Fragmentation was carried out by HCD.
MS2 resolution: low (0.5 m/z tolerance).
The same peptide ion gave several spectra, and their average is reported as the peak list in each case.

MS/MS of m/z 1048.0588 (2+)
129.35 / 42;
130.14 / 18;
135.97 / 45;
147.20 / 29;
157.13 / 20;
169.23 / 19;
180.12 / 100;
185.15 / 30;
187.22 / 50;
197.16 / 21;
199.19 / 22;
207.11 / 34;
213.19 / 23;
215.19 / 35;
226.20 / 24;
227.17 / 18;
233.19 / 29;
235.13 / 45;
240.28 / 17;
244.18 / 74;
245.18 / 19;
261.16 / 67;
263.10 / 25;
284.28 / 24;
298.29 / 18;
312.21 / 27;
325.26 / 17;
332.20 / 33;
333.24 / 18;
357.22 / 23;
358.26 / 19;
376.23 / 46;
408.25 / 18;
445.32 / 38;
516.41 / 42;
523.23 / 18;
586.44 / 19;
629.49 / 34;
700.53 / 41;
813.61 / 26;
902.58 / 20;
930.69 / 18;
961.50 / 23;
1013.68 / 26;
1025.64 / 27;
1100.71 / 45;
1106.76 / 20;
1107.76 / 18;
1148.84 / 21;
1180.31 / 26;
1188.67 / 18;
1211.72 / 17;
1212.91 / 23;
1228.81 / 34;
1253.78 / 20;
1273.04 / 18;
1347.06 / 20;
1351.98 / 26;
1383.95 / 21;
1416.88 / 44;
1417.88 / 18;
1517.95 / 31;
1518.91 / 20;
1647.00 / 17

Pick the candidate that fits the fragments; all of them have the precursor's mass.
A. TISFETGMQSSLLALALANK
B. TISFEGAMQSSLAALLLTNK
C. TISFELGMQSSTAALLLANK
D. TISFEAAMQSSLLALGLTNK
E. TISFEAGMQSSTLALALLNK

The answer is A. Match counts for b and y ions: 15 for A, 6 for B, 8 for C, 5 for D and 6 for E.

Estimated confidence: 99%
Peak annotations: {"147.20": "y1", "187.22": "a2", "197.16": "b2-H2O", "215.19": "b2", "244.18": "y2-NH3", "261.16": "y2", "284.28": "b3-H2O", "332.20": "y3", "445.32": "y4", "516.41": "y5", "629.49": "y6", "700.53": "y7", "813.61": "y8", "1013.68": "y10", "1100.71": "y11", "1211.72": "y12-NH3", "1228.81": "y12", "1416.88": "y14", "1417.88": "y14 isotope", "1517.95": "y15", "1518.91": "y15 isotope", "1647.00": "y16"}